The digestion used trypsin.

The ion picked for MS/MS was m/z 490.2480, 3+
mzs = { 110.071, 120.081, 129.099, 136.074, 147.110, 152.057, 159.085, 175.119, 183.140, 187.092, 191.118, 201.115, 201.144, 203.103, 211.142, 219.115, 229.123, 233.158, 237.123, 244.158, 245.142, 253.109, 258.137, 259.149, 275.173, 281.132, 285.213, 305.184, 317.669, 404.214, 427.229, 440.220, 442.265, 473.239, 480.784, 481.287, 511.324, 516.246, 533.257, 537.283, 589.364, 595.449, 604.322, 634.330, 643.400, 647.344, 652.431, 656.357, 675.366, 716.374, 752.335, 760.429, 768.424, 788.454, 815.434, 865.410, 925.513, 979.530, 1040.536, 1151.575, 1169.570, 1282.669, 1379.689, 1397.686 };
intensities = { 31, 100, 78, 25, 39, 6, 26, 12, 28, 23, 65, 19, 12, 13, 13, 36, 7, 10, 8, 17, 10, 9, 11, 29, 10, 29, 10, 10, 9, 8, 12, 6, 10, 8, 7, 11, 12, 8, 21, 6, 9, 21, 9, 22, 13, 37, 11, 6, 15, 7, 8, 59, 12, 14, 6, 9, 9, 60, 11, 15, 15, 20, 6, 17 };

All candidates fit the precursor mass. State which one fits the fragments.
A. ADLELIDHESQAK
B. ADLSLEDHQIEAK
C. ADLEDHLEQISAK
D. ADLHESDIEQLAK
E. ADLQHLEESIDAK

C, which is ADLEDHLEQISAK. b and y ions that find a matching peak: 5 for A, 4 for B, 9 for C, 5 for D and 4 for E.

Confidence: 0.99
Explained peaks:
mz,ion
110.071,Imm-H
147.110,y1+
305.184,y3+
675.366,y6+
788.454,y7+
925.513,y8+
1040.536,y9+
1151.575,y10-H2O+
1169.570,y10+
1282.669,y11+
1379.689,y12-H2O+
1397.686,y12+